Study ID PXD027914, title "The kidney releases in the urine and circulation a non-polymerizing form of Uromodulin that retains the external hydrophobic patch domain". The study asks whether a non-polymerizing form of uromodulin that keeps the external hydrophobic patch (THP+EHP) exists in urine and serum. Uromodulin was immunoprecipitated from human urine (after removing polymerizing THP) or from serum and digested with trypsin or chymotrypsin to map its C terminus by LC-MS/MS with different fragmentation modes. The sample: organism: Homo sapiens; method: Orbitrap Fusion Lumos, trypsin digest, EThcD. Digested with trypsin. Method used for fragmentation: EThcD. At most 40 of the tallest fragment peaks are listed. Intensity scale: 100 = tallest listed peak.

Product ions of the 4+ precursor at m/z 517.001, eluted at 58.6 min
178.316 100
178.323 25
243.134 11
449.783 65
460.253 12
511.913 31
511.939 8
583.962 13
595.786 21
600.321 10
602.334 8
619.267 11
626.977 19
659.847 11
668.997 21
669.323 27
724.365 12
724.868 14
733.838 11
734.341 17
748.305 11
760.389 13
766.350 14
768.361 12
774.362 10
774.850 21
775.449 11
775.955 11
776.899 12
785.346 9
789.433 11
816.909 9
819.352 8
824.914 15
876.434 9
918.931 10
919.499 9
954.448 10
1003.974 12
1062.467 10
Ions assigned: 583.962 y16+++ | 595.786 c11++ | 600.321 z6 | 619.267 c6 | 626.977 y17+++ | 659.847 z12++ | 669.323 c12++ | 724.365 z13++ | 724.868 z13++ 13C | 733.838 c13++ | 734.341 c13++ 13C | 748.305 c7 | 816.909 z15++ | 819.352 c8 | 824.914 y15++ | 876.434 z8 | 918.931 c17++ | 954.448 c18++ | 1062.467 c10
Potential peptides:
#1 DAETNAEADKKFEELAGAR [0.99]
Modified residues: none | Theoretical neutral mass: 2063.9760 Da | Measured neutral mass: 2063.975 Da